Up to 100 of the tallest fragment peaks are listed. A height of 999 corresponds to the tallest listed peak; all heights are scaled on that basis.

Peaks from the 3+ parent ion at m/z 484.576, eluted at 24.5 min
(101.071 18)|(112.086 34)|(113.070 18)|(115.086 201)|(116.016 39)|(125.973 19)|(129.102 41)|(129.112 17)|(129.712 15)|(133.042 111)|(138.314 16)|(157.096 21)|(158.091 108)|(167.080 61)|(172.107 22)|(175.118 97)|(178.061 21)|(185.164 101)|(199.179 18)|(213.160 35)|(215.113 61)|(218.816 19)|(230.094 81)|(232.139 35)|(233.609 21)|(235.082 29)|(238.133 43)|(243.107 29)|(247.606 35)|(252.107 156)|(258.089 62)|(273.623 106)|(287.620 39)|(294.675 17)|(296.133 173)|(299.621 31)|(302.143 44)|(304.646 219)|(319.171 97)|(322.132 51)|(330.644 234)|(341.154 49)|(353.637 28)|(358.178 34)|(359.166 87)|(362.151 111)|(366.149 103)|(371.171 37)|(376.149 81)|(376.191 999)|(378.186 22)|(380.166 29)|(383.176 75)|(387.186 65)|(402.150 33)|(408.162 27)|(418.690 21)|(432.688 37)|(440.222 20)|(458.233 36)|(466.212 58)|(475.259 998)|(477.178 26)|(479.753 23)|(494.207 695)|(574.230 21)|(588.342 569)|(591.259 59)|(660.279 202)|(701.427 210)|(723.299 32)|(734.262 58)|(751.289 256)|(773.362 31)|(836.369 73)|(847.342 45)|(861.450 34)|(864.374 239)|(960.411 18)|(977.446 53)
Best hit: [+57.0215]-GHNQPC[+57.0215]LLVGSGR
Match probability: 65%
Other candidates: GH[+57.0215]NQPC[+57.0215]LLVGSGR (prob. 10%); something unlisted (prob. 25%)
Localization is not certain.
Peak labels under the best match:
Q immonium	101.071
R-17 immonium	112.086
VG-28 internal	129.102
R immonium	129.112
C(cam) immonium	133.042
VG internal	157.096
y1-17	158.091
y1	175.118
LV-28 internal	185.164
LV internal	213.160
y2-17	215.113
PC[+57.0215]-28 internal	230.094
y2	232.139
y5(2+)	238.133
NQ internal	243.107
b4(2+)	247.606
b2	252.107
PC[+57.0215] internal	258.089
b5-17(2+)	287.620
y6(2+)	294.675
b5(2+)	296.133
y3-17	302.143
y3	319.171
y4-18	358.178
y4-17	359.166
b3	366.149
PC[+57.0215]L internal	371.171
b6(2+)	376.149
y4	376.191
HNQ internal	380.166
b7(2+)	432.688
y5-17	458.233
a4	466.212
y5	475.259
b4-17	477.178
y9(2+)	479.753
b4	494.207
b5-17	574.230
y6	588.342
b5	591.259
y7	701.427
b6-17	734.262
b6	751.289
b7-17	847.342
y8	861.450
b7	864.374
b8	977.446

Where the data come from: The biological material was derived from Homo sapiens. Anti-FLAG M2 agarose pull-down of FLAG-CAD from HepG2 cells, washed in ammonium bicarbonate, on-bead DTT/IAA reduction-alkylation and trypsin digestion, C18 cleanup; LC-MS/MS on Q Exactive. The sample: strain: HepG2; material: cell lysate; genotype: stable expression of FLAG-tagged CAD; treatment: pull-down with bait FLAG-CAD; extract: anti-FLAG M2 affinity purification, on-bead tryptic digest. Digestion enzyme: trypsin. Setup: Q Exactive, HCD.